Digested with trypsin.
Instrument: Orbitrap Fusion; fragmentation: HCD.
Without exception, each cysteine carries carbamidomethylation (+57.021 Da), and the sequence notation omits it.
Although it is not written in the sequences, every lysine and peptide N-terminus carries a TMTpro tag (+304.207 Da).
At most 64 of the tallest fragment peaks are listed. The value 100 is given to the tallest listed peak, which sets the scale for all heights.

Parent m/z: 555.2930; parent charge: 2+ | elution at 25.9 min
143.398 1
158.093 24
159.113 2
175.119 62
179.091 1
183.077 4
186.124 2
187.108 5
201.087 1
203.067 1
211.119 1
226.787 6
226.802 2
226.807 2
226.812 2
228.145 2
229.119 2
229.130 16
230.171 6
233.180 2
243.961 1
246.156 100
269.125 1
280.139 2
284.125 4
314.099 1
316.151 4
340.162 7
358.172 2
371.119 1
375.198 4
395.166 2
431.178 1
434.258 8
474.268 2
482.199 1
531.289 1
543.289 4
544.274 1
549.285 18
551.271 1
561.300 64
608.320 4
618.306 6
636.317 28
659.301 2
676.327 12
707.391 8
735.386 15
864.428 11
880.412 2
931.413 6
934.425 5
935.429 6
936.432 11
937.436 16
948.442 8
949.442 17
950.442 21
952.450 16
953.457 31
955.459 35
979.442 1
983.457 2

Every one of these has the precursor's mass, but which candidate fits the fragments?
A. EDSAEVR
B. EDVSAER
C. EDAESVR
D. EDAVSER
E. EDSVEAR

Option E: EDSVEAR. Matched ions (b and y): 7 for A, 7 for B, 5 for C, 5 for D and 11 for E.

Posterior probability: 0.99
Fragment annotation: y1-NH3 = 158.093 | internal SV-CO = 159.113 | y1 = 175.119 | internal EA-H2O = 183.077 | internal SV = 187.108 | internal EA = 201.087 | internal DS = 203.067 | y2-H2O = 228.145 | internal VE = 229.119 | y2-NH3 = 229.130 | y2 = 246.156 | internal SVE = 316.151 | y3-NH3 = 358.172 | y3 = 375.198 | internal DSVE = 431.178 | b1 = 434.258 | y4 = 474.268 | y5-H2O = 543.289 | y5-NH3 = 544.274 | b2 = 549.285 | y5 = 561.300 | a3 = 608.320 | b3-H2O = 618.306 | b3 = 636.317 | y6-NH3 = 659.301 | y6 = 676.327 | a4 = 707.391 | b4 = 735.386 | b5 = 864.428